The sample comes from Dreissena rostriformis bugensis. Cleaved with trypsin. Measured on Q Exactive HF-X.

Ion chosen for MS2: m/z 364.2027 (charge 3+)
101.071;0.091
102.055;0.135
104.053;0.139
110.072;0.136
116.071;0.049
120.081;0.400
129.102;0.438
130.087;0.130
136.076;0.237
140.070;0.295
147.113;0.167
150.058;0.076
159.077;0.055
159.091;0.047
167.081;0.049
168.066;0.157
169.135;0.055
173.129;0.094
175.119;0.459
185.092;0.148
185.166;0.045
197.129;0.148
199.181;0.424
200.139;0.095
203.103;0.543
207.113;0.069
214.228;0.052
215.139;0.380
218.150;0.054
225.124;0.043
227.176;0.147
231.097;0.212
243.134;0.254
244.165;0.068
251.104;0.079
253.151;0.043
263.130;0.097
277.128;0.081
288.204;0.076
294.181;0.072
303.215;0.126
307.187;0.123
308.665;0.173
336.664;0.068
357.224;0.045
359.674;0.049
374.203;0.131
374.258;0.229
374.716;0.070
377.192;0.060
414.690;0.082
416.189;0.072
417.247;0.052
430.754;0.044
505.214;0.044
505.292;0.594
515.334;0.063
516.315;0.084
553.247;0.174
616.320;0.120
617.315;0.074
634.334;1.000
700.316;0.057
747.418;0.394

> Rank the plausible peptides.
TELLEMAKR
Conf.: confident, 99%
Also possible: none close

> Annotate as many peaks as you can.
102.055,immonium E
104.053,immonium M
175.119,y1
199.181,internal LL-CO
200.139,internal AK
203.103,a2
215.139,internal EL-CO
225.124,internal EL-H2O
227.176,internal LL
231.097,b2
243.134,internal EL
253.151,y4^2
303.215,y2
308.665,y5-H2O^2
357.224,y3-NH3
430.754,y7^2
505.292,y4
616.320,y5-H2O
634.334,y5
747.418,y6

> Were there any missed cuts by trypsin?
1, on the C-terminal side of K8.

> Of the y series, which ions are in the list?
y1, y2, y4, y5, y6 and y7.

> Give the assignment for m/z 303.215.
m/z 303.215 = y2; the last 2 residues (KR), charge 1+.

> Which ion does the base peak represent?
m/z 634.334 corresponds to y5, i.e. the last 5 residues (EMAKR), charge 1+.